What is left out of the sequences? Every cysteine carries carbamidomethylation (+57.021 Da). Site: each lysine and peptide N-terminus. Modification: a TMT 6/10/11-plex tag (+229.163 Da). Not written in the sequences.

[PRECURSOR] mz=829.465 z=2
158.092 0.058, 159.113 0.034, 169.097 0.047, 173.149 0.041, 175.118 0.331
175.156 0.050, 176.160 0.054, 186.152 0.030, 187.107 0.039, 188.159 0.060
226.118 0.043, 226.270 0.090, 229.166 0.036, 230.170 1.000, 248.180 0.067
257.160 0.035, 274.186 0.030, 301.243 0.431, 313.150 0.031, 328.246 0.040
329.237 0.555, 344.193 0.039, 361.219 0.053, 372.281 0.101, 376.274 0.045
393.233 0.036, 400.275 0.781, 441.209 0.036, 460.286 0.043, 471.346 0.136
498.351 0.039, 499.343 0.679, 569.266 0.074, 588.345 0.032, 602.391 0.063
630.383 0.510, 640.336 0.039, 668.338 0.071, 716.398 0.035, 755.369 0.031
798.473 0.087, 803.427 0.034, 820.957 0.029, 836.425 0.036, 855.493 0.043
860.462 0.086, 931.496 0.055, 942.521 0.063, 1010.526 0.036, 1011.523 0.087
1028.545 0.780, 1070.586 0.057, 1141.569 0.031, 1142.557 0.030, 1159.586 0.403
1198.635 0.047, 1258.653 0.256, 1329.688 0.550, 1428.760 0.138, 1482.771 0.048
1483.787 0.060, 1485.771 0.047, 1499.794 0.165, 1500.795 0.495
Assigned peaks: intact tag = 230.170, b2 = 400.275, y10 = 1028.545, b3 = 499.343, b1 = 329.237, y13 = 1329.688, b4 = 630.383, a1 = 301.243, y11 = 1159.586, y1 = 175.118, y12 = 1258.653, a3 = 471.346, a2 = 372.281, b6 = 798.473, y10-NH3 = 1011.523, y8 = 860.462, int PAGSQQ = 569.266, a4 = 602.391, b8 = 942.521, y1-NH3 = 158.092, b9 = 1070.586, y9 = 931.496, y3 = 361.219, int PA = 169.097, b10 = 1198.635, int PAG = 226.118, y4 = 460.286, b7 = 855.493, y3-NH3 = 344.193, int VS = 187.107, y10-H2O = 1010.526, int PAGSQ = 441.209, y6 = 716.398, y2-NH3 = 257.160, int VS-CO = 159.113, y7 = 803.427, y5 = 588.345, int PAGS = 313.150, y11-H2O = 1141.569, y11-NH3 = 1142.557, y2 = 274.186, precursor-NH3²⁺ = 820.957
Candidates, best first:
1. VAVMPAGSQQVSVR | 0.99
Mods: only the fixed ones; Explained intensity: 82%; Bonds covered: 13 of 13; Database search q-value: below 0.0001

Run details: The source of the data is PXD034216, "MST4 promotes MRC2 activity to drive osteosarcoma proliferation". Sampled organism(s): Homo sapiens. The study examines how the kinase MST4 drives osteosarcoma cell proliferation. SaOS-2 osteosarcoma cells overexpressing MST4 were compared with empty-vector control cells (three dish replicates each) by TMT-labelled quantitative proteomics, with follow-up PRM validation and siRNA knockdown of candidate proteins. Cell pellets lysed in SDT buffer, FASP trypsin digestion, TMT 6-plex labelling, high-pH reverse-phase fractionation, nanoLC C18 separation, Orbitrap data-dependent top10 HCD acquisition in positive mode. Experimental condition: strain: SaOS-2; material: osteosarcoma cells; tmt mix: MST4 overexpression and empty vector control, three replicates each. The peptides result from digestion with trypsin. For these measurements the instrument was Orbitrap Fusion and fragmentation was done by HCD.